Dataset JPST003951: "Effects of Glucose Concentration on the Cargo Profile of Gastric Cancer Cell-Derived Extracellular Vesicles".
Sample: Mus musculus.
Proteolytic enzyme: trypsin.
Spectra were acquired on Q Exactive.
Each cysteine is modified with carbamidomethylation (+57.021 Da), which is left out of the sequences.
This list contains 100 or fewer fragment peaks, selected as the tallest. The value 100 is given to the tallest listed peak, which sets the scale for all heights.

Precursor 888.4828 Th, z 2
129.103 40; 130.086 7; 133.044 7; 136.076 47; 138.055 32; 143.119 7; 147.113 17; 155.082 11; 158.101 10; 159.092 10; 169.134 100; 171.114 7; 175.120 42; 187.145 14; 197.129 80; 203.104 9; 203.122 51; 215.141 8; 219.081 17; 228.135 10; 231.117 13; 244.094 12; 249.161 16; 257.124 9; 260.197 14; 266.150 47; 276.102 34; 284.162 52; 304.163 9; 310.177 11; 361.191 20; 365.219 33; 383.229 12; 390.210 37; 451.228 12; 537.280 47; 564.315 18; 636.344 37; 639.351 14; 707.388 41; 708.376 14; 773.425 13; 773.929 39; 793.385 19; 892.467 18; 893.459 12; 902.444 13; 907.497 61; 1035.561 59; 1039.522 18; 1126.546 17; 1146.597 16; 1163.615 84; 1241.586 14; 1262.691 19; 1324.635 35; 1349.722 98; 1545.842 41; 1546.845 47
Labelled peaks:
175.120  y1
390.210  y3
537.280  y4
636.344  y5
707.388  y6
907.497  y8
1035.561  y9
1163.615  y10
1262.691  y11
1349.722  y12
1545.842  y14
773.425  y14^2
231.117  b2
1146.597  y10-NH3
203.122  a2
266.150  internal PVS-H2O
284.162  internal PVS
383.229  internal VPVS
639.351  internal PVSVQQ
1546.845  y14 isotope
Candidate: MVPVSVQQSLAVFSQR
Conf.: high
Mods: none
Formula: C78H130N22O23S
Calculated monoisotopic mass: 1774.9400 Da
Intensity explained: 50%
Bond coverage: 11 of 15
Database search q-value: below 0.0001
Protein: Programmed cell death 6-interacting protein (Pdcd6ip, Q9WU78)
Position in protein: 358-373
Species: Mus musculus
Observed mass: 1774.951 Da
Residues the ladder does not order: M1-V2, P3-V4, S9-L10, S14-Q15